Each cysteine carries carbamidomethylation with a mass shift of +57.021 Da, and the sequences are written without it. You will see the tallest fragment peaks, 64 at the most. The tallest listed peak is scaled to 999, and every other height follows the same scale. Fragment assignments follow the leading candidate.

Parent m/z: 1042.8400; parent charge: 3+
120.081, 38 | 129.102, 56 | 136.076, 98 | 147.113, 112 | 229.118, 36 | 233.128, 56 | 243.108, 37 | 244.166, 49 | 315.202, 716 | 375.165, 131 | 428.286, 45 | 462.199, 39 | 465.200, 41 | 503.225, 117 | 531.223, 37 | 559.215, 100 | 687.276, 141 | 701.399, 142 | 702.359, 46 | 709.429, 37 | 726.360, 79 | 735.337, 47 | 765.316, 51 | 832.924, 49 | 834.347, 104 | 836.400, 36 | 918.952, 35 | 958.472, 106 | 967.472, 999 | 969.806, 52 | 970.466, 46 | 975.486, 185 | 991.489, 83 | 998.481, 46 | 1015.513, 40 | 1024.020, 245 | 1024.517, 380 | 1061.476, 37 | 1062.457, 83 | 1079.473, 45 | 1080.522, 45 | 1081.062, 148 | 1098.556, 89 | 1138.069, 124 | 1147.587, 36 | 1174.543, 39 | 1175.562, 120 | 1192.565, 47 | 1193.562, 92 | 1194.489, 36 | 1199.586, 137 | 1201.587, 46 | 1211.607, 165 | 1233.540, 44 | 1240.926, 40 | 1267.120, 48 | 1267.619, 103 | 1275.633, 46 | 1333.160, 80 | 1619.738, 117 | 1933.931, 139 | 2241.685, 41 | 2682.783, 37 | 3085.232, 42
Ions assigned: 147.113 (y1), 315.202 (y3), 428.286 (y4), 701.399 (y6), 1098.556 (y11), 1199.586 (y12), 832.924 (y17²⁺), 918.952 (y19²⁺), 1933.931 (y20), 967.472 (y20²⁺), 1024.020 (y21²⁺), 1138.069 (y23²⁺), 1211.607 (y24²⁺), 1275.633 (y25²⁺), 462.199 (b5), 1079.473 (b10), 1192.565 (b11), 129.102 (y1-H2O), 1024.517 (y10-NH3), 958.472 (y20-H2O²⁺), 1015.513 (y21-NH3²⁺), 1267.120 (y25-NH3²⁺), 559.215 (b6-NH3), 687.276 (b7-NH3), 834.347 (b8-NH3), 1061.476 (b10-H2O), 1062.457 (b10-NH3), 1174.543 (b11-H2O), 229.118 (int DI), 243.108 (int NQ), 375.165 (int PYN), 503.225 (int PYNQ), 765.316 (int PYNQFD), 120.081 (Imm-F), 136.076 (Imm-Y), 1193.562 (b11+i), 1267.619 (y25-NH3²⁺+i)
ID: GGSPYNQFDIIPGDTLGGHTGPAGDSWLPAK with an M+1 precursor
Confidence: 0.90
Other candidates: -
PTMs: none; Calculated monoisotopic mass: 3124.4890 Da; Explained intensity: 75%; Observed mass: 3125.498 Da (M+1 peak); Order not shown by the fragments: G1-Y5, D9-I10, G13-D14, T15-H19, G21-D25, S26-W27, P29-A30

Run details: The origin of the sample is Homo sapiens. Digestion: trypsin. Fragmentation technique: HCD.